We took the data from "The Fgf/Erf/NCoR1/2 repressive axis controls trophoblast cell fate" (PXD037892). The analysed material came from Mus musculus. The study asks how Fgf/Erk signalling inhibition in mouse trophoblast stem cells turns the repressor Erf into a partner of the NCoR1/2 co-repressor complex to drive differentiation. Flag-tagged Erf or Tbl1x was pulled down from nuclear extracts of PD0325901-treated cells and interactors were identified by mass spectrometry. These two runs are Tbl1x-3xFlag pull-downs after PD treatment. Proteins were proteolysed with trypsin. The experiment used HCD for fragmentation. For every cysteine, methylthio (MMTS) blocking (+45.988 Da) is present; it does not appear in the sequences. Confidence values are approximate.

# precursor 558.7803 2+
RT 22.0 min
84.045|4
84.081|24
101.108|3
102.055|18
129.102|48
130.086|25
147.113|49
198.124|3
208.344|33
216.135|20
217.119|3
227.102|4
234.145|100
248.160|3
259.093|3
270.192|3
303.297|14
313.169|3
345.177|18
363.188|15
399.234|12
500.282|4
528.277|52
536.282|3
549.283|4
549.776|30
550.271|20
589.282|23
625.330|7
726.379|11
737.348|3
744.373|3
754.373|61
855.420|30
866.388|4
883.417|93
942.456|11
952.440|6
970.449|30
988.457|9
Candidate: RLEEPEESK 0.99
PTMs: none
Calculated monoisotopic mass: 1115.5459 Da
Share of listed intensity explained: 91%
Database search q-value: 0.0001
Neutral mass: 1115.546 Da
Residues whose order the peaks leave open: R1-L2
Peak labels: Imm-E-H2O at 84.045, Imm-K-NH3 at 84.081, Imm-K at 101.108, Imm-E at 102.055, y1-H2O+ at 129.102, y1-NH3+ at 130.086, y1+ at 147.113, y2-H2O+ at 216.135, y2-NH3+ at 217.119, internal-EP at 227.102, y2+ at 234.145, internal-EE at 259.093, b2+ at 270.192, b5++ at 313.169, y3-H2O+ at 345.177, y3+ at 363.188, b3+ at 399.234, a4+ at 500.282, b4+ at 528.277, precursor-H2O++ at 549.776, precursor-NH3++ at 550.271, y5+ at 589.282, b5+ at 625.330, a6+ at 726.379, b6-NH3+ at 737.348, b6+ at 754.373, a7+ at 855.420, b7-NH3+ at 866.388, b7+ at 883.417, a8+ at 942.456, b8-H2O+ at 952.440, b8+ at 970.449